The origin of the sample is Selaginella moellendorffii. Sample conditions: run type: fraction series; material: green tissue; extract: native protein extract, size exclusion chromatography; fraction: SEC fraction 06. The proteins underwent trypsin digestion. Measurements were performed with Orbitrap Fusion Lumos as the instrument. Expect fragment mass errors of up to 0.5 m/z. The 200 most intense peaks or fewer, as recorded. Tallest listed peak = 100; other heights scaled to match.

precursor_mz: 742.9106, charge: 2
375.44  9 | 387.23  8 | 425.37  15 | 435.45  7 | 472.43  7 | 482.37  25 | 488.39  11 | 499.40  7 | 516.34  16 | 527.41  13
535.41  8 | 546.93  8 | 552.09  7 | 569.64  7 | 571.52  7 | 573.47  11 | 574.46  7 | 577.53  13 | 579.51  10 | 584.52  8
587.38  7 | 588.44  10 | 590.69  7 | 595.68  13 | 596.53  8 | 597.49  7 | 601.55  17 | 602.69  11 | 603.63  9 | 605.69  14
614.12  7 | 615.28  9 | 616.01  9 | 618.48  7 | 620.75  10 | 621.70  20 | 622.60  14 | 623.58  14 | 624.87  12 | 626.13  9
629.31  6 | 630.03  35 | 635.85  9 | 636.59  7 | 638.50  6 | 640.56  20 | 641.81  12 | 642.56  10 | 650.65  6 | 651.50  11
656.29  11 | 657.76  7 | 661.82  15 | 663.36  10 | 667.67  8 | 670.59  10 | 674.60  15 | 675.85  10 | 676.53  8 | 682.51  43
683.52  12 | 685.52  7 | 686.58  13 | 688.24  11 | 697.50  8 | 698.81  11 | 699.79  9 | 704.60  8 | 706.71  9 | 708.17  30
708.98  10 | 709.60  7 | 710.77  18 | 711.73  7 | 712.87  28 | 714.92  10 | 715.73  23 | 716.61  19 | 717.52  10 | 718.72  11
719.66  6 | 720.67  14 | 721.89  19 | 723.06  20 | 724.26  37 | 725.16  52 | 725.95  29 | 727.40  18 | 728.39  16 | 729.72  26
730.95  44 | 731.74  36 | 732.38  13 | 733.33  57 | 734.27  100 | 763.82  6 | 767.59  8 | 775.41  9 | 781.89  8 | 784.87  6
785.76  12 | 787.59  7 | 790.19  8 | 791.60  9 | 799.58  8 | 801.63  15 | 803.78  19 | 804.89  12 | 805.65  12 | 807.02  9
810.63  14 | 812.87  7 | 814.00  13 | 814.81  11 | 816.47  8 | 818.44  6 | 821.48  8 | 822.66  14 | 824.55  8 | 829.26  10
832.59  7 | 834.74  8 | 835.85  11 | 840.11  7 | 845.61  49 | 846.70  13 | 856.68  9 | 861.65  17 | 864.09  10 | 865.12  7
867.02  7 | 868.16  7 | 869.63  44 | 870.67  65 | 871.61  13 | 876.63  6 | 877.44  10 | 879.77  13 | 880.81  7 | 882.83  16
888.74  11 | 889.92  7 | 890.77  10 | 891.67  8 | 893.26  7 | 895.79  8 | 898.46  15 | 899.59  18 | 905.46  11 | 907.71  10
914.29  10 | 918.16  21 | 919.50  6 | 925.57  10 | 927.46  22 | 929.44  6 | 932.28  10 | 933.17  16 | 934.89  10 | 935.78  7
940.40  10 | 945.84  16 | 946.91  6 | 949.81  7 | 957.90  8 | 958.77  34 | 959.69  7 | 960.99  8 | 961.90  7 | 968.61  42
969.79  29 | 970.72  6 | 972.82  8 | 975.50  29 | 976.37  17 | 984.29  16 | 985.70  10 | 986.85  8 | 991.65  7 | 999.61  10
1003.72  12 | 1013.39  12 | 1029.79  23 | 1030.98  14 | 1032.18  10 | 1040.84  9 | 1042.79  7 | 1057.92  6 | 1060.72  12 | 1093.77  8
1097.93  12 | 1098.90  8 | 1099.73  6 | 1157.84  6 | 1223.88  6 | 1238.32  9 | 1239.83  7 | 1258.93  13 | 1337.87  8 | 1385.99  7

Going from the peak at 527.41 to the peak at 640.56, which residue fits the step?
Observed 113.15, residue mass 113.08, matched to leucine or isoleucine (L/I).

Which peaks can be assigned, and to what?
y3 = 425.37, y4 = 482.37, a5 = 499.40, b5 = 527.41, y11++ = 630.03, b6 = 640.56, y6 = 682.51, y6 isotope = 683.52, precursor-H2O++ = 734.27, y7 = 845.61, y7 isotope = 846.70, y8 = 958.77, y8 isotope = 959.69, b9-H2O = 985.70, b9 = 1003.72, b10-H2O = 1042.79, b10 = 1060.72, y10 = 1157.84, b11 = 1223.88

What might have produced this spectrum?
  IITQALYSLGYSR (confidence 99%)

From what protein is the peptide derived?
CTLH domain-containing protein (SELMODRAFT_268628, D8SHE6), residues 67 to 79 (other genes whose proteins hold it: 1).